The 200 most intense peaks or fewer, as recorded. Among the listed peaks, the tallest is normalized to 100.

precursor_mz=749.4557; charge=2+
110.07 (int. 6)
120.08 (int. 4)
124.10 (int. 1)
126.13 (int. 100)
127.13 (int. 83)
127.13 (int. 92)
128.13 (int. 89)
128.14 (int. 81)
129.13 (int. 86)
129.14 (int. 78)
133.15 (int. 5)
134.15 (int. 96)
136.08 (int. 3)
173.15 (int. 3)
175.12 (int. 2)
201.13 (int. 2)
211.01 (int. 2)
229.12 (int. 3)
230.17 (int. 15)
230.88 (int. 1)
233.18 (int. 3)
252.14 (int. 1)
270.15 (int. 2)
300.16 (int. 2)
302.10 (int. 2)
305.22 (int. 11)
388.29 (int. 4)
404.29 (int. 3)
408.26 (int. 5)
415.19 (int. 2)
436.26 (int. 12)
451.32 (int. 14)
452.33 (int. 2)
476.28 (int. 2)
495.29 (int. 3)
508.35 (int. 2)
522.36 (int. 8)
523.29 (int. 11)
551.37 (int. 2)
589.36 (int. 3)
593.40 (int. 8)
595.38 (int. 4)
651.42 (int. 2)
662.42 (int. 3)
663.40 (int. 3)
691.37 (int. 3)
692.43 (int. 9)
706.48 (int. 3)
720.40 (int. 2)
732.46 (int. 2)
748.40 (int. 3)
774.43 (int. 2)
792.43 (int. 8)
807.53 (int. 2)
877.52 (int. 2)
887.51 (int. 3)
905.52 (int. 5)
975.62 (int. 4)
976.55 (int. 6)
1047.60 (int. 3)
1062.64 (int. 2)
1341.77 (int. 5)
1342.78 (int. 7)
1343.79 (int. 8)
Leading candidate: (+304.21)-MSPATIAAK(+304.21)
Confidence in the match: secure, 99%
Modifications: a TMTpro tag on the N-terminus and a TMTpro tag on K9
Formula: C54[13C]14H118N12[15N]4O18S
Theoretical neutral mass: 1496.8882 Da
Precursor mass error: +5.8 ppm
Backbone bonds with an ion: 7 of 8
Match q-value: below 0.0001
Organism: Mus musculus
Ion assignments: 126.13 tag reporter | 127.13 tag reporter | 127.13 tag reporter | 128.13 tag reporter | 128.14 tag reporter | 129.13 tag reporter | 129.14 tag reporter | 133.15 tag reporter | 134.15 tag reporter | 270.15 PAT internal | 305.22 cleaved tag | 408.26 a1 | 436.26 b1 | 451.32 y1 | 452.33 y1 iso1 | 495.29 a2 | 522.36 y2 | 523.29 b2 | 593.40 y3 | 691.37 b4 | 706.48 y4 | 792.43 b5 | 807.53 y5 | 877.52 a6 | 887.51 b6-H2O | 905.52 b6 | 975.62 y7 | 976.55 b7 | 1047.60 b8 | 1062.64 y8

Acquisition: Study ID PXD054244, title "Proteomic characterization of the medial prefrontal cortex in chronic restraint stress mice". The sample is from Mus musculus. Sample details: material: medial prefrontal cortex. Protease used: trypsin. Acquisition instrument: Orbitrap Fusion Lumos.